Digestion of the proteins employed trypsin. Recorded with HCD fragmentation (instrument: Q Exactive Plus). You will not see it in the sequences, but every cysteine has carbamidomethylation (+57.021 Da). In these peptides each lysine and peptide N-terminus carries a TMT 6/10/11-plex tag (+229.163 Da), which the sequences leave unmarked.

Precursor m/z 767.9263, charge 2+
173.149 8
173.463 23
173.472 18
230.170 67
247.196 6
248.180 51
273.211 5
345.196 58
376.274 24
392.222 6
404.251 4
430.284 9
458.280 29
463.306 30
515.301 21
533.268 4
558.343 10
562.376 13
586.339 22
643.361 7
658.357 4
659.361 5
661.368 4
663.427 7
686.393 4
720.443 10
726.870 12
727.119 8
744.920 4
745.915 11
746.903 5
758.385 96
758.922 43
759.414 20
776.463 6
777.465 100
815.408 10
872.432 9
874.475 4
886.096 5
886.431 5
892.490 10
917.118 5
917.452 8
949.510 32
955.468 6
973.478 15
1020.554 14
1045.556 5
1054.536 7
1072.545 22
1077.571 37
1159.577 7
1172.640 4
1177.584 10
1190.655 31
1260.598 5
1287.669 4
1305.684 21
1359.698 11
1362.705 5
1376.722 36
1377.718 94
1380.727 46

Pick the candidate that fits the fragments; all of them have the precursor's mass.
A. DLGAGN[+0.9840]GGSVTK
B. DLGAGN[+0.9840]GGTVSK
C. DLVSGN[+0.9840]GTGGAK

Answer: B, DLGAGN[+0.9840]GGTVSK. Matched b and y ions per candidate: 18 for A, 22 for B and 6 for C.

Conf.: very high, 99%
Peak identities: {"230.17": "cleaved tag", "345.20": "b1", "376.27": "y1", "430.28": "a2", "458.28": "b2", "463.31": "y2", "515.30": "b3", "558.34": "a4", "562.38": "y3", "586.34": "b4", "643.36": "b5", "663.43": "y4", "720.44": "y5", "758.39": "b6", "758.92": "p-H2O^2+", "759.41": "p-NH3^2+", "777.47": "y6", "815.41": "b7", "872.43": "b8", "874.48": "y7-H2O", "892.49": "y7", "949.51": "y8", "955.47": "b9-H2O", "973.48": "b9", "1020.55": "y9", "1054.54": "b10-H2O", "1072.55": "b10", "1077.57": "y10", "1159.58": "b11", "1172.64": "y11-H2O", "1190.66": "y11"}